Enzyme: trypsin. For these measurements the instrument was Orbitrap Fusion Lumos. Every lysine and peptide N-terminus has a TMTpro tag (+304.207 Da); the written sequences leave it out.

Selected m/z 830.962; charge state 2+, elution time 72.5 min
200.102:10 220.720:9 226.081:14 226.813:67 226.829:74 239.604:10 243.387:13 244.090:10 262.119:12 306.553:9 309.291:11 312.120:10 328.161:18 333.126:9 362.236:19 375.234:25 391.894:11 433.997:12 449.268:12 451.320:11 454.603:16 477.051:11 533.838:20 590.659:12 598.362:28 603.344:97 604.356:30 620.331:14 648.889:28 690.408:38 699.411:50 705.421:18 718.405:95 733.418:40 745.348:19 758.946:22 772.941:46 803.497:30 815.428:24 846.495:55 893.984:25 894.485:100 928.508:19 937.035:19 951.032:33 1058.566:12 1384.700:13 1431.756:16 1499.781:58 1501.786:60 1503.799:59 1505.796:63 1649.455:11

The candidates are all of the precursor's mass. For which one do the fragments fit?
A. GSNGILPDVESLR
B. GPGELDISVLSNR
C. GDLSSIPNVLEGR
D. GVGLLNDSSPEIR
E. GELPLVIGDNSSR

Best fit: A
Ion matches (b and y): 10 for A, 1 for B, 2 for C, 1 for D and 2 for E.

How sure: very high
Annotated peaks:
* 375.234 = y3
* 603.344 = y5
* 815.428 = y7
* 928.508 = y8
* 362.236 = b1
* 449.268 = b2
* 620.331 = b4
* 733.418 = b5
* 846.495 = b6
* 1058.566 = b8
* 705.421 = a5